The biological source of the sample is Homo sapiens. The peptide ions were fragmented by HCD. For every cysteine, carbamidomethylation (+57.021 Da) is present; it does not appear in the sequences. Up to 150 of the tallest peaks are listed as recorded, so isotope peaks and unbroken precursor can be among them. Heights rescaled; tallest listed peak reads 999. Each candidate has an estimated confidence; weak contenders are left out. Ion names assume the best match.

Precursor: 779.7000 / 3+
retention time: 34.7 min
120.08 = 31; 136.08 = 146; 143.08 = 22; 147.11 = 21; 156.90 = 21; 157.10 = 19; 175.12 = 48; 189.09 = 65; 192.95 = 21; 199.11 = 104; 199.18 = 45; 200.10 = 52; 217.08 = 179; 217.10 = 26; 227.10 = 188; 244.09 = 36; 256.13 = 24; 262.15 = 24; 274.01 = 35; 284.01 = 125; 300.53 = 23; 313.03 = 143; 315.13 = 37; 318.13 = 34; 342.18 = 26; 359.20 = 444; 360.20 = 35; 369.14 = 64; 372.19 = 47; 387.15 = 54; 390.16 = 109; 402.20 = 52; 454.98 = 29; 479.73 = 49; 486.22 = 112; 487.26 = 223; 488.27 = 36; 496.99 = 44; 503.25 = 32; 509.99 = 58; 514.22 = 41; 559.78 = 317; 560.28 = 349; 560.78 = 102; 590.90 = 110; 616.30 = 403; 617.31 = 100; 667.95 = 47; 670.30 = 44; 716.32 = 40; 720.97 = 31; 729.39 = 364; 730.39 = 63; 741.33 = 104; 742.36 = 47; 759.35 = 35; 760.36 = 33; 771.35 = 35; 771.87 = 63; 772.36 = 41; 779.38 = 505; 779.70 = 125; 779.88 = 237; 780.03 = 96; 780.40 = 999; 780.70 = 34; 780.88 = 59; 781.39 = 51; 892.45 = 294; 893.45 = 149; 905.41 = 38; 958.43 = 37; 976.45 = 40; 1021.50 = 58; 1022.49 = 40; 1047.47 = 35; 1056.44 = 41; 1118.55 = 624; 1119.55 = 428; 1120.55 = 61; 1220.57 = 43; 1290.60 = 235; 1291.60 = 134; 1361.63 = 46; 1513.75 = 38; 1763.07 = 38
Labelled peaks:
175.12,y1 +R
262.15,y2 +S
359.20,y3 +P
487.26,y4 +Q
616.30,y5 +E
729.39,y6 +L
892.45,y7 +Y
1021.50,y8 +E
1118.55,y9 +P
559.78,y9++
1290.60,y11 +GD
1361.63,y12 +A
217.08,b2 +SE
318.13,b3 +T
905.41,b9
976.45,b10 +A
342.18,y3-NH3
771.87,y14-H2O++
772.36,y14-NH3++
387.15,b4-H2O
486.22,b5-H2O
759.35,b8-H2O
958.43,b10-H2O
189.09,a2
779.70,precursor+++
143.08,int. AA
199.11,int. PE-CO
200.10,int. AQ
227.10,int. PE
244.09,int. AGD
315.13,int. AAGD
372.19,int. TAQA
390.16,int. PEY
402.20,int. TTAQ
503.25,int. PEYL
136.08,immonium Y
360.20,y3 M+1
488.27,y4 M+1
560.28,y9++ M+1
560.78,y9++ M+2
617.31,y5 M+1
730.39,y6 M+1
780.03,precursor+++ M+1
893.45,y7 M+1
1119.55,y9 M+1
1120.55,y9 M+2
1291.60,y11 M+1
Best match: SETSVTTAQAAGDPEYLEQPSR
Confidence in the match: 0.99
PTMs: none | Formula: C97H153N27O40 | Theoretical neutral mass: 2336.0768 Da | Precursor mass error: +0.6 ppm | Matched intensity: 65% | Cleavages seen: 14 of 21 | Taxon: Homo sapiens | Measured neutral mass: 2336.078 Da